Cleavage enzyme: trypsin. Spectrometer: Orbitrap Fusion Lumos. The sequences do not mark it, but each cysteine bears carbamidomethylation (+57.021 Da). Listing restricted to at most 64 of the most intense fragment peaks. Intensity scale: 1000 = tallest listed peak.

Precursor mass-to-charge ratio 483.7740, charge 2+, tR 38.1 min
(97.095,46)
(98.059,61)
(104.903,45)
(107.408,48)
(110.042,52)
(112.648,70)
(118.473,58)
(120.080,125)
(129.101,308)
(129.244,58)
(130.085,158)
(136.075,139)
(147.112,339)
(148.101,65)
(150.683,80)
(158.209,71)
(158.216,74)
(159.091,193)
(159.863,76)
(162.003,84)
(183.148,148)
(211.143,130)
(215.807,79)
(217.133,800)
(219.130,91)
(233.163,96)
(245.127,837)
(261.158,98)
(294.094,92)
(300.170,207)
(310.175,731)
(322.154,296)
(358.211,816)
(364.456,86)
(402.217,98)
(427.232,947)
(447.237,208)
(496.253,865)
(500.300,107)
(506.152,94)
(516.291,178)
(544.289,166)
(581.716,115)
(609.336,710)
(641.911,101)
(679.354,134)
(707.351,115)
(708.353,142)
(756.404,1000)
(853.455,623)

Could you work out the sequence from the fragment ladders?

The uncharged mass of the precursor at m/z 483.7740 (2+) is 965.533 Da.

y ladder, starting at 19.018 for water plus a proton, read from the C-terminus:
y1 147.112: +128.094 = K
y2 310.175: +163.063 = Y
y3 496.253: +186.078 = W
y4 609.336: +113.083 = L/I
y5 756.404: +147.068 = F
y6 853.455: +97.051 = P
Spacing between the final y ion and MH+: 113.09 = L/I

b series from the N-terminal end, starting value H+ (1.007):
b2 211.143: +210.136 = maybe L/I + P; order not shown
b3 358.211: +147.068 = F

The matched peptide reads IPFIWYK and has a calculated mass of 965.537 Da. The masses do not tell L from I, so that choice is not read from the ladders.

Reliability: 0.99
Peak assignments: immonium F 120.080; y1-H2O 129.101; y1-NH3 130.085; immonium Y 136.075; y1 147.112; immonium W 159.091; a2 183.148; b2 211.143; int PF-CO 217.133; int FI-CO 233.163; int PF 245.127; int FI 261.158; int IW 300.170; y2 310.175; b3 358.211; y6++ 427.232; int FIW 447.237; y3 496.253; int PFIW 544.289; y4 609.336; int PFIWY 707.351; y5 756.404; y6 853.455